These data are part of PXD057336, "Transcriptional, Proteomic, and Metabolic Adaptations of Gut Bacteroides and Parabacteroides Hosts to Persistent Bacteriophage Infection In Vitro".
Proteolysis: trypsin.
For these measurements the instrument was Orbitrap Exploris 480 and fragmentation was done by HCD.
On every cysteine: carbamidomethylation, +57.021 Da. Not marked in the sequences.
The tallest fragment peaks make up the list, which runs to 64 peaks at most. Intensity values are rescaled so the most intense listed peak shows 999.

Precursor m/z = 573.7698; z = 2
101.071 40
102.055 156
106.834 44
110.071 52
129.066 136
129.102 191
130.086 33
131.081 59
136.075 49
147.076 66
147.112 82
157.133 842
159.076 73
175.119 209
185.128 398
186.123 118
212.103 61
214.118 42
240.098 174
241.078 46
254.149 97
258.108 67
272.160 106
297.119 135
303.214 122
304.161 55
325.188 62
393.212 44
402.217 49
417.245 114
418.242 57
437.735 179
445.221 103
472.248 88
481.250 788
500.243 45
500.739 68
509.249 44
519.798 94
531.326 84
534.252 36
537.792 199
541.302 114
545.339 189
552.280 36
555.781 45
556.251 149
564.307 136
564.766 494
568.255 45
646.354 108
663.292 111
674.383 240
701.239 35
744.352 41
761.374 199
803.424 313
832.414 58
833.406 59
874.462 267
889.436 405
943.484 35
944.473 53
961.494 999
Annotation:
y1+ 147.112
y2+ 303.214
y3+ 418.242
y4+ 531.326
y5+ 646.354
y6+ 761.374
y7+ 832.414
y8+ 889.436
y8++ 445.221
y9++ 509.249
b2+ 258.108
y1-H2O+ 129.102
y1-NH3+ 130.086
y6-NH3+ 744.352
y9-H2O++ 500.243
y9-NH3++ 500.739
b2-H2O+ 240.098
b2-NH3+ 241.078
b3-H2O+ 297.119
a1+ 102.055
p-H2O++ 564.766
Imm-Q 101.071
ID: EQGADDIDRK, probability 0.99
Modified residues: none
Chemical formula: C45H75N15O20
Matched intensity: 29%
Bond coverage: 9 of 9
Neutral mass: 1145.525 Da